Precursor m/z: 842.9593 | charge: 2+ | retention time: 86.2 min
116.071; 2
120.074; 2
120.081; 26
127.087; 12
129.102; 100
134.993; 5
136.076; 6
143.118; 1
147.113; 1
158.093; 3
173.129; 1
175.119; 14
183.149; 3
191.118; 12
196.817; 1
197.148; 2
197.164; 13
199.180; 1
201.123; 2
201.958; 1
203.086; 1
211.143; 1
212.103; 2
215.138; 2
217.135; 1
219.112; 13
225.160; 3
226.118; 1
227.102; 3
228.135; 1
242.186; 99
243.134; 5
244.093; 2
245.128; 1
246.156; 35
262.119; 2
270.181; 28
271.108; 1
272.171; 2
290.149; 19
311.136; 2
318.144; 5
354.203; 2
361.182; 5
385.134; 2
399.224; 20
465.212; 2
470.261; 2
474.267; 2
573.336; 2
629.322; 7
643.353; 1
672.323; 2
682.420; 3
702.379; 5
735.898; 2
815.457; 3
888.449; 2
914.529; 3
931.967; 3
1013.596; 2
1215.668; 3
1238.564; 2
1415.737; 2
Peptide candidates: {"(cam)-VIEASDVVLEVLDAR": "70%"}
Annotated peaks:
a1: 129.102
y1-NH3: 158.093
y1: 175.119
internal IE-CO: 215.138
a2: 242.186
internal IE: 243.134
y2: 246.156
b2: 270.181
y3: 361.182
b3: 399.224
b4: 470.261
y4: 474.267
y5: 573.336
b6: 672.323
y6: 702.379
y7: 815.457
y8: 914.529
y9: 1013.596
y11: 1215.668
y13: 1415.737

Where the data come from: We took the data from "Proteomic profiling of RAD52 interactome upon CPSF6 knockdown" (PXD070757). Sample species: Homo sapiens. Experimental condition: strain: HEK293T; material: cells; genotype: control shRNA; treatment: RAD52-FLAG bait; extract: anti-FLAG immunoprecipitation. Cleaved with trypsin. Setup: Q Exactive, HCD.